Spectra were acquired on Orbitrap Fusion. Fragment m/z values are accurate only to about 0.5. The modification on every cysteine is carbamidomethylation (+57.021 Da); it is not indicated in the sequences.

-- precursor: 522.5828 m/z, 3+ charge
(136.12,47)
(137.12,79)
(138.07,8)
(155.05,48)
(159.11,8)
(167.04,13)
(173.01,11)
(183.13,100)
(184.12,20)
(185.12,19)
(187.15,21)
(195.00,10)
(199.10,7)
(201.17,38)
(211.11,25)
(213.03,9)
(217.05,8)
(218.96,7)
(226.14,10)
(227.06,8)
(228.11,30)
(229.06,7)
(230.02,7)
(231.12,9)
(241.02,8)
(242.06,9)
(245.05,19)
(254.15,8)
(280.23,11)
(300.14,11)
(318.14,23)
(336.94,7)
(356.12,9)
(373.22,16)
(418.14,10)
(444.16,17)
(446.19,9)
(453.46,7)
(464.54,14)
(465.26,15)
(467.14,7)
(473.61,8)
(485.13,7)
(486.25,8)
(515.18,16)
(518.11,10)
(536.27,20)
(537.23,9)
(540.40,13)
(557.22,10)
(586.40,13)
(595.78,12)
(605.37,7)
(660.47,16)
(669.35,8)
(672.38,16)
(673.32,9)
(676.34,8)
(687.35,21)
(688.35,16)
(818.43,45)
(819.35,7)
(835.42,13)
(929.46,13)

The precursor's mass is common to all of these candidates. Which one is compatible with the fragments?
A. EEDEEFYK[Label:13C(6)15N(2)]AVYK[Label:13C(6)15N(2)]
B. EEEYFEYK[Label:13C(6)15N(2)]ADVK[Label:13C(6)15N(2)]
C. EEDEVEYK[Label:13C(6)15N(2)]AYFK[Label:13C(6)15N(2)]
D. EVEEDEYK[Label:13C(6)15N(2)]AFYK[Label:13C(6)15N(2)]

Best fit: D

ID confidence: 99%
Labelled peaks: 136.12 (imm(Y)) | 137.12 (y1-H2O) | 155.05 (y1) | 201.17 (a2) | 211.11 (b2-H2O) | 300.14 (y2-H2O) | 318.14 (y2) | 336.94 (y5^2+) | 418.14 (y6^2+) | 465.26 (y3) | 536.27 (y4) | 537.23 (y4 isotope) | 540.40 (y8^2+) | 660.47 (y10-H2O^2+) | 669.35 (y10^2+) | 672.38 (y5) | 673.32 (y5 isotope) | 818.43 (y6-NH3) | 819.35 (y6-NH3 isotope) | 835.42 (y6)